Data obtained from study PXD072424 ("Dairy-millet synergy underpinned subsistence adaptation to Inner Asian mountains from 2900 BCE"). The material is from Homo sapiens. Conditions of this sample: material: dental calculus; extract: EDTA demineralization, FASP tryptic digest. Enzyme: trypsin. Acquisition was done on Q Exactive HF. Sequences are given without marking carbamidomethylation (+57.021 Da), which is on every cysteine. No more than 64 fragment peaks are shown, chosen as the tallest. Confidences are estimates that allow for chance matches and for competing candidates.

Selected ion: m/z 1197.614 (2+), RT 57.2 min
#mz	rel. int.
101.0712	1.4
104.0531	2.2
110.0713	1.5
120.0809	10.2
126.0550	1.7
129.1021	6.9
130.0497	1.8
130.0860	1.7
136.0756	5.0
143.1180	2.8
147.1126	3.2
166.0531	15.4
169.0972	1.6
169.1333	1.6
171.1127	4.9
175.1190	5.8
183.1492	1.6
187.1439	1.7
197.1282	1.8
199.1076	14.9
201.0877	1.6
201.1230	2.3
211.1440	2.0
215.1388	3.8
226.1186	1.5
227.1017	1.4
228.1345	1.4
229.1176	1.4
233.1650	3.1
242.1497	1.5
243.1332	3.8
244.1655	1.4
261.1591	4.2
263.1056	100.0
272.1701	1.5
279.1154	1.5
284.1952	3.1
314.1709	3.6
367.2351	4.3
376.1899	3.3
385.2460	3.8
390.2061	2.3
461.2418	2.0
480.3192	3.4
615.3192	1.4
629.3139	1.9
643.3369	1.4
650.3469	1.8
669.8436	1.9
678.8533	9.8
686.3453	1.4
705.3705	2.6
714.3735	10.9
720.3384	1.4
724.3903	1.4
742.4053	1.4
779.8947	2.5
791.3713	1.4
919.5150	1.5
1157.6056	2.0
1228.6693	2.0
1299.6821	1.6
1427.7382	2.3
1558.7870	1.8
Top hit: AVLTIDEKGTEAAGAMFLEAIPM[Oxidation] - moderate; else AVLTIDEKGTEAAGAMFLEAIP[Oxidation]M - very weak
Too few site-determining ions to place the modification firmly.
Source protein: Alpha-1-antitrypsin (SERPINA1, P01009); Species: Homo sapiens
What each peak is, assuming the first: 166.0531 y1 | 263.1056 y2 | 376.1899 y3 | 171.1127 b2 | 284.1952 b3 | 385.2460 b4 | 742.4053 b7 | 1157.6056 b11 | 1299.6821 b13 | 650.3469 b13^2 | 678.8533 b14^2 | 1427.7382 b15 | 714.3735 b15^2 | 1558.7870 b16 | 779.8947 b16^2 | 199.1076 y2-64 | 367.2351 b4-18 | 480.3192 b5-18 | 724.3903 b7-18 | 669.8436 b14-18^2 | 705.3705 b15-18^2 | 143.1180 a2 | 183.1492 int IP-28 | 187.1439 int LT-28 | 197.1282 int LT-18 | 201.0877 int EA | 201.1230 int ID-28 | 211.1440 int IP | 215.1388 int LT | 229.1176 int ID | 233.1650 int FL-28 | 243.1332 int LE | 261.1591 int FL | 279.1154 int MF | 314.1709 int LEA | 461.2418 int FLEA | 104.0531 Imm-M | 120.0809 Imm-F